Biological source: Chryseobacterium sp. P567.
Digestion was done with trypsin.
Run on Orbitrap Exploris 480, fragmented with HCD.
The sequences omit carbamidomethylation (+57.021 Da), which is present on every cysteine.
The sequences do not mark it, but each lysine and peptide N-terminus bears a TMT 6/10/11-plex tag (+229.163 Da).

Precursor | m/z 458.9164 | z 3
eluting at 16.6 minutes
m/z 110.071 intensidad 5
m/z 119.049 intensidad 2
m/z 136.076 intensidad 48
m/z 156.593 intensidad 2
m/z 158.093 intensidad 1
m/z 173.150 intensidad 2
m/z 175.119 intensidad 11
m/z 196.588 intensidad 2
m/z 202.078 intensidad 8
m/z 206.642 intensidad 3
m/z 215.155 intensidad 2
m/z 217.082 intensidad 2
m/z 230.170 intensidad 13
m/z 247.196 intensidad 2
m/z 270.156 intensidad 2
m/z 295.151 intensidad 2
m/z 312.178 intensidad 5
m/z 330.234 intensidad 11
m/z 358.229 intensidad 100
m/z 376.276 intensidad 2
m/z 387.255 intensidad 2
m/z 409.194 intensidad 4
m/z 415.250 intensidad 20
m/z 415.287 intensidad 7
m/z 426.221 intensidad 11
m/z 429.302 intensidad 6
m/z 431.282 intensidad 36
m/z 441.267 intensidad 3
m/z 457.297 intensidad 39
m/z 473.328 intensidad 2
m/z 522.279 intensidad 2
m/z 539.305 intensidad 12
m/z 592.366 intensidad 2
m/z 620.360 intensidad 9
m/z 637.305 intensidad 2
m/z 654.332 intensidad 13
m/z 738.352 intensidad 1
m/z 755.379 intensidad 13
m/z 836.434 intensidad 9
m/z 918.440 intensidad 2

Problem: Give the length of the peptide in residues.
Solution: Residue count: 9.

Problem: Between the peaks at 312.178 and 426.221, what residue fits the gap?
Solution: gap=114.043; residue=asparagine (N); residue mass=114.043

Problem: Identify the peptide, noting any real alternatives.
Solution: QVYTDLNHR, almost certain

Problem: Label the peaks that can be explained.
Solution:
  110.07 imm. H
  136.08 imm. Y
  156.59 y2(2+)
  158.09 y1-17
  175.12 y1
  217.08 int TD
  230.17 intact tag
  270.16 y4(2+)
  295.15 y2-17
  312.18 y2
  330.23 a1
  358.23 b1
  409.19 y3-17
  426.22 y3
  429.30 a2
  457.30 b2
  522.28 y4-17
  539.31 y4
  592.37 a3
  620.36 b3
  637.31 y5-17
  654.33 y5
  738.35 y6-17
  755.38 y6
  836.43 b5
  918.44 y7

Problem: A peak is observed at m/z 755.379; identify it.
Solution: Assignment for m/z 755.379: y6, i.e. the last 6 residues (TDLNHR), charge 1+.

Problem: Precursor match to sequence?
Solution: The calculated value is m/z 458.9158, and the resulting error is +1.4 ppm.